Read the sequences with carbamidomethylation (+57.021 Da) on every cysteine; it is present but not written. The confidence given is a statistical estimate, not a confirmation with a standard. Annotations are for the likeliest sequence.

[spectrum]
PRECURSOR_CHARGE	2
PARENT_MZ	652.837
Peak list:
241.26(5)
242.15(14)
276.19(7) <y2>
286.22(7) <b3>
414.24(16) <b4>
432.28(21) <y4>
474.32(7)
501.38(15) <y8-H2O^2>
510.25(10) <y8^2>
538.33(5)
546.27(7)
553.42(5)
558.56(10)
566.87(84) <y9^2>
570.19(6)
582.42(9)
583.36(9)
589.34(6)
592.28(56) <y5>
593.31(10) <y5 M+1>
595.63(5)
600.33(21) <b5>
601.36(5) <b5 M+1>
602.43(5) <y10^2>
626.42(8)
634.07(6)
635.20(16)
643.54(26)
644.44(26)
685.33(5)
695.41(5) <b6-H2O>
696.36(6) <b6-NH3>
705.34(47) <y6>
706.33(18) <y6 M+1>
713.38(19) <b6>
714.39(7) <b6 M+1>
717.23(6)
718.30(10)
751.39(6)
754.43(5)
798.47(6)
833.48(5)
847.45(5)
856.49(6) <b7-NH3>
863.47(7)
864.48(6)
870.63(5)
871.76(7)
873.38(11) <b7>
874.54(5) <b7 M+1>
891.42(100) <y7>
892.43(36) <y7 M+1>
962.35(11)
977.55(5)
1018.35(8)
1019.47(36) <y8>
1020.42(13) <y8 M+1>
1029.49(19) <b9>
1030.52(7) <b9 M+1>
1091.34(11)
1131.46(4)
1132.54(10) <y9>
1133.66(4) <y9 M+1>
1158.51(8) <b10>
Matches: {"TALQWICGVEK": "99%"}
Theoretical neutral mass: 1303.6595 Da
Matched intensity: 69%
Backbone bonds with an ion: 9 of 10

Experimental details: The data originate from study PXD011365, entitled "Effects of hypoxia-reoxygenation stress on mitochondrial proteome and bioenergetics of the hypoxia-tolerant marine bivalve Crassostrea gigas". Source organism: Magallana gigas. Sample details: material: gill mitochondria; extract: phosphoprotein-enriched mitochondrial proteins. The sample was digested using trypsin. Fragments were measured at unit resolution, so match them within 0.5 m/z.